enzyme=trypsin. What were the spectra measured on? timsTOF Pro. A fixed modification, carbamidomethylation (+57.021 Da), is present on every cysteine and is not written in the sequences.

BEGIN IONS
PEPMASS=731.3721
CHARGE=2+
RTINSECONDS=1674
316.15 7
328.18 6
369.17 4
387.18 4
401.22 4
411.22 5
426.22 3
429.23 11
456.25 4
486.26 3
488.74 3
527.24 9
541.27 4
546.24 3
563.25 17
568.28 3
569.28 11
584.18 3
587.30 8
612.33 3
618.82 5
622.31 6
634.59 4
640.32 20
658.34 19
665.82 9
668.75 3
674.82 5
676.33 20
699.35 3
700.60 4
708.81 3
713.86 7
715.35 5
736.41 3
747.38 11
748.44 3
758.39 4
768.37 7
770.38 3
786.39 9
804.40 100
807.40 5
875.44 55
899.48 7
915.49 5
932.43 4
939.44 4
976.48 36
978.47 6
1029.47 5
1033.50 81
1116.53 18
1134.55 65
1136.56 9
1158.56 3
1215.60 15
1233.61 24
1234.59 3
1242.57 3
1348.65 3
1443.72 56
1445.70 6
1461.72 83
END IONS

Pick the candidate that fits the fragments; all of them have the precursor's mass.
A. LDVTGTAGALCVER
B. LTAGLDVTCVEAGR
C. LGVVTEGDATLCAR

A = LDVTGTAGALCVER.

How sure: very strong, 99%
Interpreted peaks:
b3+: 328.18
b4-H2O+: 411.22
b4+: 429.23
b5+: 486.26
y9++: 488.74
y4-NH3+: 546.24
y4+: 563.25
b6-H2O+: 569.28
b6+: 587.30
b7-H2O+: 640.32
b7+: 658.34
y13-H2O++: 665.82
y13++: 674.82
y5+: 676.33
b8+: 715.35
y6+: 747.38
a9+: 758.39
b9-H2O+: 768.37
b9+: 786.39
y7+: 804.40
y8+: 875.44
b10+: 899.48
y9+: 976.48
y10+: 1033.50
y11-H2O+: 1116.53
y11+: 1134.55
b12+: 1158.56
y12-H2O+: 1215.60
y12+: 1233.61
y13+: 1348.65
precursor+: 1461.72